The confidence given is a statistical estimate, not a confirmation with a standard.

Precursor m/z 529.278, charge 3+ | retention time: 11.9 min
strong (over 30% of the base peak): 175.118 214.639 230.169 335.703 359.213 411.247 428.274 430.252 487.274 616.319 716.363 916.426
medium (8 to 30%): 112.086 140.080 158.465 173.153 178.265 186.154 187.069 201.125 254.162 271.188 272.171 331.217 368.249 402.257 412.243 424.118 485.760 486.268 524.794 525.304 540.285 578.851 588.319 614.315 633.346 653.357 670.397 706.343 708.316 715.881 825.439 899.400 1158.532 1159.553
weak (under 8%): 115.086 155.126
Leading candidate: [+229.1629]-EAGEQGDIEPRR (secure)
Modifications: a TMT 6/10/11-plex tag on the N-terminus | Elemental formula: C62[13C]4H109N20[15N]O24 | Monoisotopic mass: 1584.8059 Da | Explained intensity: 73% | Species: Homo sapiens | Order not shown by the fragments: Q5-D7, I8-E9
Peak annotations:
ion	m/z
imm R-NH3	112.086
y1	175.118
y3++	214.639
whole tag	230.169
int(PR)	254.162
y2	331.217
y5++	335.703
b1	359.213
a2	402.257
y3-NH3	411.247
b2-H2O	412.243
y3	428.274
b2	430.252
y8++	485.760
b3	487.274
y4-NH3	540.285
a4	588.319
y11++	614.315
b4	616.319
y5	670.397
b11++	706.343
b7-NH3	899.400
b7	916.426
b9	1158.532

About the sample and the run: Species listed for the study: Homo sapiens and Rattus norvegicus. enzyme=Arg-C. Measured on Orbitrap Fusion Lumos (HCD).